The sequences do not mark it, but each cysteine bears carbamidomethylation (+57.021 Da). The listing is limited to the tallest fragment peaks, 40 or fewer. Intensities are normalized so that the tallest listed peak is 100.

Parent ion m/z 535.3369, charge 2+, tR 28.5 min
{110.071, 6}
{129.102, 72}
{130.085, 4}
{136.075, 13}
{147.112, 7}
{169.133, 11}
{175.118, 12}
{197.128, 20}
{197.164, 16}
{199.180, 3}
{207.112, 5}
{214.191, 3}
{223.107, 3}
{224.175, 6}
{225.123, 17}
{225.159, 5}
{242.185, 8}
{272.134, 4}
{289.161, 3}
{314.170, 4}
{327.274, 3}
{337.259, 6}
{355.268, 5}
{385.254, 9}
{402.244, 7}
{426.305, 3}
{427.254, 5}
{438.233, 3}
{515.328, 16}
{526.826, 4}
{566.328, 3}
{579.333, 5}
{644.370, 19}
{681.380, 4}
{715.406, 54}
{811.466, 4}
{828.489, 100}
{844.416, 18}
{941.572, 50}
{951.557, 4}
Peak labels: 175.118 = y1, 289.161 = y2, 402.244 = y3, 515.328 = y4, 644.370 = y5, 715.406 = y6, 828.489 = y7, 941.572 = y8, 242.185 = b2, 355.268 = b3, 426.305 = b4, 272.134 = y2-17, 811.466 = y7-17, 224.175 = b2-18, 225.159 = b2-17, 337.259 = b3-18, 214.191 = a2, 327.274 = a3, 526.826 = precursor-17^2, 314.170 = int(LAE), 427.254 = int(LLAE)
Matches:
- KLLAEIINR - high, 99%
PTMs: none
Chemical formula: C48H88N14O13
Theoretical neutral mass: 1068.6655 Da
Error: -5.9 ppm
Bond coverage: 8 of 8
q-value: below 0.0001
Protein: ECF subfamily RNA polymerase sigma-24 subunit (Fjoh_0222, A5FNF4)
Observed mass: 1068.659 Da
Order not shown by the fragments: none

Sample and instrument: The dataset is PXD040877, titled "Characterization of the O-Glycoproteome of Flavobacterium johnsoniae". The specimen is from Flavobacterium johnsoniae UW101. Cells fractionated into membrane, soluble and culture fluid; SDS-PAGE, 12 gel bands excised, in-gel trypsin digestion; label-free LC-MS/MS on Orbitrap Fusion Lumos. Sample details: strain: UW101; material: soluble fraction; extract: SDS-PAGE gel bands, trypsin digest. Digestion of the proteins employed trypsin. What were the spectra measured on? Orbitrap Fusion Lumos.